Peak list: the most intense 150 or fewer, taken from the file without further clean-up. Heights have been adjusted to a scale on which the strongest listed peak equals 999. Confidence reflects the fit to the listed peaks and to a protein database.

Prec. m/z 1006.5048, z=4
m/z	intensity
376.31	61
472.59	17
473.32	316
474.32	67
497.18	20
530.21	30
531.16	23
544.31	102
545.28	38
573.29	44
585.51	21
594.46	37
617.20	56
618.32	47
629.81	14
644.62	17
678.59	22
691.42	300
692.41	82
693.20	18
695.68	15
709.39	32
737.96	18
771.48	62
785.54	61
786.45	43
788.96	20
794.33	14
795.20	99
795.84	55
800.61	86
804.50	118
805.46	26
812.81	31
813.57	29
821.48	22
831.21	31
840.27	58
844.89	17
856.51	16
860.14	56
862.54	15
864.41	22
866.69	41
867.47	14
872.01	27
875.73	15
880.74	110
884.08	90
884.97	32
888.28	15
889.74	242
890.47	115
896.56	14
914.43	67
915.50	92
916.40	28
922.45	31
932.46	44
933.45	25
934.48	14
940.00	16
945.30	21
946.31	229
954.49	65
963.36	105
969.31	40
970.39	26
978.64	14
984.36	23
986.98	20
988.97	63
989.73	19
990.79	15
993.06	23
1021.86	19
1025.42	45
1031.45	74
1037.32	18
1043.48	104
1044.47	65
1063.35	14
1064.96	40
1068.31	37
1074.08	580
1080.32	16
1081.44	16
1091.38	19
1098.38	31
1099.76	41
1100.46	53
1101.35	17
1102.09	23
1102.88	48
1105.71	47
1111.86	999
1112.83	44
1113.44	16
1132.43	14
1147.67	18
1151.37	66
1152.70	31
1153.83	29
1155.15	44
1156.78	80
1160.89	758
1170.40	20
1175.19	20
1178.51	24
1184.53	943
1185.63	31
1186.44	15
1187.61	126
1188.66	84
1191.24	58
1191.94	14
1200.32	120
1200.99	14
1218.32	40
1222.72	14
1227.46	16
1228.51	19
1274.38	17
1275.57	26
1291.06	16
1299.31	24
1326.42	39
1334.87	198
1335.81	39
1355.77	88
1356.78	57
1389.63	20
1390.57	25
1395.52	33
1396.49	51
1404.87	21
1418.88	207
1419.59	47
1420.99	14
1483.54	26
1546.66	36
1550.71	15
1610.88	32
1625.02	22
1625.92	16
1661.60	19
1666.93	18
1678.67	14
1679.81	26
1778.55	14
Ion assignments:
- 376.31: y1
- 473.32: y2
- 544.31: y3
- 691.42: y4
- 804.50: y5
- 932.46: y6
- 1187.61: y9
- 1355.77: y11
- 1625.02: y14
- 573.29: b3
- 795.20: b12^2+
- 1156.78: b19^2+
- 1200.32: b20^2+
- 800.61: b20^3+
- 1334.87: b23^2+
- 890.47: b23^3+
- 1418.88: b25^2+
- 946.31: b25^3+
- 1074.08: b29^3+
- 1111.86: b30^3+
- 1160.89: b31^3+
- 1184.53: b32^3+
- 915.50: y6-NH3
- 474.32: y2 M+1
- 692.41: y4 M+1
- 805.46: y5 M+1
- 916.40: y6-NH3 M+1
- 933.45: y6 M+1
- 1188.66: y9 M+1
- 1356.78: y11 M+1
- 1625.92: y14 M+1
Candidates, best first:
#1 [+229.1629]-VEDATEREEEGDEGGQTHLSPTAPAPSAQLFAPK[+229.1629]: confident, 99%
Modifications: a TMT 6/10/11-plex tag on the N-terminus and a TMT 6/10/11-plex tag on K34
Formula: C167[13C]8H274N44[15N]2O62
Monoisotopic mass: 4021.9911 Da
Mass error: -0.2 ppm
Explained intensity: 61%
Cleavages seen: 12 of 33
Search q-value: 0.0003
Neutral mass: 4021.990 Da

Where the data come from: Sample: Homo sapiens. Conditions of this sample: run type: fraction series; strain: Jurkat; material: cells; health: T-cell acute lymphoblastic leukemia cell line; time: 4 hours; tmt channels: vehicle (DMSO) x3, ALV1 1 µM, ALV2 1 µM; fraction: 5. The proteins were cleaved with trypsin. Mass spectrometer Orbitrap Fusion Lumos, fragmentation CID. Fragment tolerance: 0.5 m/z.